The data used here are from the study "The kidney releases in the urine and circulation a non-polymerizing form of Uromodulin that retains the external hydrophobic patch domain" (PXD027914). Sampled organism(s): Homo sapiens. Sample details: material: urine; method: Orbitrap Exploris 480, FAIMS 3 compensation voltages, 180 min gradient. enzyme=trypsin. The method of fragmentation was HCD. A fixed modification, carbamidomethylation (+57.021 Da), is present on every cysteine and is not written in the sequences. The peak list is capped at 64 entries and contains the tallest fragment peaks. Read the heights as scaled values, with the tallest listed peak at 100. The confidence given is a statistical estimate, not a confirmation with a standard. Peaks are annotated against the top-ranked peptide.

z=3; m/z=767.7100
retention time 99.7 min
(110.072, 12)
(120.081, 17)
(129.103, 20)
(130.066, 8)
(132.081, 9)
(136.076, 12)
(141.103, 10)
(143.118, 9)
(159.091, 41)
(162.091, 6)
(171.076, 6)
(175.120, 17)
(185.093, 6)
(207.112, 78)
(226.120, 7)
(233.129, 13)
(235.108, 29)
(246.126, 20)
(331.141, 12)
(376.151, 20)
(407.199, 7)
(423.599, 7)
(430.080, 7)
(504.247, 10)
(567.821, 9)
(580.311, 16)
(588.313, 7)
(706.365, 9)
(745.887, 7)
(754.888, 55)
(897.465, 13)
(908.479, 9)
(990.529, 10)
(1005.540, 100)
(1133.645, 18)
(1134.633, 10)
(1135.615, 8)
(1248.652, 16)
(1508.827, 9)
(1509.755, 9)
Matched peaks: 120.08: imm F | 136.08: imm Y | 159.09: imm W | 175.12: y1 | 207.11: a2 | 235.11: b2 | 331.14: internal SWG | 376.15: internal DPY | 504.25: internal PYDK | 580.31: y4 | 706.37: y11++ | 745.89: y12-H2O++ | 754.89: y12++ | 897.47: y15++ | 908.48: y7 | 1005.54: y8 | 1133.65: y9 | 1248.65: y10
Best candidate: SFSWGIDPYDKPNTIYIER (0.99)
Modified residues: none
Molecular formula: C107H153N25O32
Monoisotopic mass: 2300.1113 Da
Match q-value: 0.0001
Protein's organism: Homo sapiens
Precursor neutral mass: 2300.108 Da
Residues the ladder does not order: S1-F2, S3-W4, G5-D7, N13-I15, Y16-E18